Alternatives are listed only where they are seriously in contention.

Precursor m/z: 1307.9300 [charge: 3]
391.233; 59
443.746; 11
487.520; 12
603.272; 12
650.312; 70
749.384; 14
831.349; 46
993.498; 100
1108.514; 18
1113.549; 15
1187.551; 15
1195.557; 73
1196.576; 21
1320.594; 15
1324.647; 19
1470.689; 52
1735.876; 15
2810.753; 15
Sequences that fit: {"EEDPFNVDSSSLTGPVADTNLDFFQSDPFVGSDPFK as its M+1 isotope": "55%", "another sequence or form": "45%"}
Annotation: y3 391.233; y6 650.312; y7 749.384; y9 993.498; y11 1195.557; y13 1470.689; b7 831.349; internal-PFVGSD 603.272

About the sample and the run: Species of origin: Homo sapiens. Recorded for this sample: material: cultured cells; medium: RPMI 1640 with 10% fetal calf serum. Peptides were produced with trypsin as the protease. Fragmentation: HCD.